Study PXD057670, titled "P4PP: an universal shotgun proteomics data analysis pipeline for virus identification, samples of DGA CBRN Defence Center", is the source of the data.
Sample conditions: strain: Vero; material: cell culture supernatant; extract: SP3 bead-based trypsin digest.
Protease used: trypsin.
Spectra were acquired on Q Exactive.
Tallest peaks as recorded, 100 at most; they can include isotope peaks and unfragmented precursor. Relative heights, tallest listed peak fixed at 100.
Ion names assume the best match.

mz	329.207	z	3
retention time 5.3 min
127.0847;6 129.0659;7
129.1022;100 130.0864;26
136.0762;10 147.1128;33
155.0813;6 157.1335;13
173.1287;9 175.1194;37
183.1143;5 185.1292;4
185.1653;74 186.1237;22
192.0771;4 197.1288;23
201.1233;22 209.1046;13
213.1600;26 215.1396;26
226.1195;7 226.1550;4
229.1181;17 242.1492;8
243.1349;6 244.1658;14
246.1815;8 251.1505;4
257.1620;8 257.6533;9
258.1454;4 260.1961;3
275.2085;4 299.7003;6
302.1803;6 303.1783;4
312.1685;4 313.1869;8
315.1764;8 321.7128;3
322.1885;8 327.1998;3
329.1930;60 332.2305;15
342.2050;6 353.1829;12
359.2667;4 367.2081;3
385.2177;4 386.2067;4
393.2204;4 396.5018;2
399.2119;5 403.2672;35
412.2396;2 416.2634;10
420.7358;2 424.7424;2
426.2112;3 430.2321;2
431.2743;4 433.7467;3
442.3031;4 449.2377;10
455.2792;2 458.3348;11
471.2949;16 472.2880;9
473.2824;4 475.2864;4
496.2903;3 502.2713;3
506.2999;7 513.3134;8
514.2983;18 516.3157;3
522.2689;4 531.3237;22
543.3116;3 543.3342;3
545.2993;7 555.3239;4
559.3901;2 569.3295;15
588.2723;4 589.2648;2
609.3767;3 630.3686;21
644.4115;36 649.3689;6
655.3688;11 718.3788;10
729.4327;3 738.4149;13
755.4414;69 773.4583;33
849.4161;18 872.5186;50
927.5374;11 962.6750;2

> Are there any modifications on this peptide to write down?
No, none.

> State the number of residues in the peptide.
A total of 9 residues.

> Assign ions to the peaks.
147.11	y1
275.21	y2
332.23	y3
403.27	y4
531.32	y5
644.41	y6
773.46	y7
872.52	y8
213.16	b2
342.21	b3
129.10	y1-H2O
130.09	y1-NH3
514.30	y5-NH3
257.65	y5-NH3++
755.44	y7-H2O
185.17	a2
257.16	int. AGK
313.19	int. LQA
385.22	int. QAGK

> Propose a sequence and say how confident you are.
LVELQAGKK - 99%